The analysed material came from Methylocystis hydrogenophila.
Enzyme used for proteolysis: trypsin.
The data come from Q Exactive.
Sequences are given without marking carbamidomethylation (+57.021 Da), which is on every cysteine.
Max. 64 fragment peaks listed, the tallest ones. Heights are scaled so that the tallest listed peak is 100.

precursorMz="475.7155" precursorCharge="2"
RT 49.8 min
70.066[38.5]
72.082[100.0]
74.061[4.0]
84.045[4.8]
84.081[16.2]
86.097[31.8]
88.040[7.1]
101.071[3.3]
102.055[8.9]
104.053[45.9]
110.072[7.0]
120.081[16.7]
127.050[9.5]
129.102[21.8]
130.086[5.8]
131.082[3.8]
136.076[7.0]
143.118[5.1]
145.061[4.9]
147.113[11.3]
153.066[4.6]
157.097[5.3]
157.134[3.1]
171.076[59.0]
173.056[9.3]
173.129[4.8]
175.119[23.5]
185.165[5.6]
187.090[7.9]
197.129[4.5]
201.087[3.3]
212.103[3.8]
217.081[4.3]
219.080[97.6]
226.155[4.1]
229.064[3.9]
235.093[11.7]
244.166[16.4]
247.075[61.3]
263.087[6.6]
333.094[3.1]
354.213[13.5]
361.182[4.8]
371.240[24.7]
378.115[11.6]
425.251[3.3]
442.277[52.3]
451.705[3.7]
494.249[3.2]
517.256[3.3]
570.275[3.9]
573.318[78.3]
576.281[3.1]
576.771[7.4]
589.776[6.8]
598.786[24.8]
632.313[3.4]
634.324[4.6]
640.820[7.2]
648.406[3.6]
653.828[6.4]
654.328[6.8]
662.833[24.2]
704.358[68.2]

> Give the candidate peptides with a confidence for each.
DMMMAPVR - 99%

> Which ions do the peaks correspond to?
Imm-P = 70.066, Imm-V = 72.082, a1 = 88.040, Imm-M = 104.053, y1 = 175.119, int. PV = 197.129, a2 = 219.080, b2-H2O = 229.064, int. MM-CO = 235.093, b2 = 247.075, int. MM = 263.087, y3-NH3 = 354.213, y3 = 371.240, b3 = 378.115, y4-NH3 = 425.251, y4 = 442.277, y5 = 573.318, y6 = 704.358

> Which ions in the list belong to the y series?
y1, y3, y4, y5 and y6.

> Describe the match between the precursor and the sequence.
Theory gives m/z 475.7165; the error is then -2.0 ppm.

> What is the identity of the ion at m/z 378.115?
The ion observed at m/z 378.115 is b3. It represents the first 3 residues (DMM), charge 1+.